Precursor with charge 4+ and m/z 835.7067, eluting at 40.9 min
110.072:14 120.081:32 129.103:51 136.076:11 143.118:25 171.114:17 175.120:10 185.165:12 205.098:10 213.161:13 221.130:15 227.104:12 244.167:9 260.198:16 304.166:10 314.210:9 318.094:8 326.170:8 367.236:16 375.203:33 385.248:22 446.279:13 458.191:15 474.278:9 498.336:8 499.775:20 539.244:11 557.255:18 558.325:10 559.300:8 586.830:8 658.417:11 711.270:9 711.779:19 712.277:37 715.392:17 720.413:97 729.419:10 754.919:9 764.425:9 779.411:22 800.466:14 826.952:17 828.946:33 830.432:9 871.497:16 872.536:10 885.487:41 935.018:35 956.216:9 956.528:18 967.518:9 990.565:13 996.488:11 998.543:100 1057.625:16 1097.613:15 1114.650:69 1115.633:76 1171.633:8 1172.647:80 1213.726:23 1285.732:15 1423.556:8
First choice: AVFGVPDTLVDAVRPGAHLDVLVPSVGVAQQGR [90%]
Modifications: none
Formula: C149H243N43O44
Precursor mass error: -3.7 ppm
Backbone bonds with an ion: 9 of 32
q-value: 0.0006
Protein match: Efflux transporter, RND family, MFP subunit (DVU_0058, Q72G05)
Position in protein: 220-252
Residues whose order the peaks leave open: A1-V2, F3-G4, P6-D7, T8-L22, P24-V26, G27-V28, A29-G32
Assignments: immonium H 110.072, immonium F 120.081, a2 143.118, b2 171.114, y1 175.120, internal VFG 304.166, internal TLV 314.210, b4 375.203, a5 446.279, b5 474.278, y10++ 499.775, y5 559.300, y7 715.392, y26+++ 885.487, y10 998.543, y11 1097.613, b23++ 1171.633

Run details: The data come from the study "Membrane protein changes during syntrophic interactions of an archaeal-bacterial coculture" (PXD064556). The study's record names Nitratidesulfovibrio vulgaris str. Hildenborough and Methanococcus maripaludis S2. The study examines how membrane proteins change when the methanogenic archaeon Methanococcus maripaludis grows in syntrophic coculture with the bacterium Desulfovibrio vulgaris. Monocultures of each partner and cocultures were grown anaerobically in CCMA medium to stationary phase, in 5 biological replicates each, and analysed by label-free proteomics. Sample conditions: material: whole cells; medium: CCMA medium, anaerobic, 37 °C; time: stationary phase. The protease used was trypsin. Fragmentation was carried out by HCD, with Orbitrap Exploris 480 as the instrument.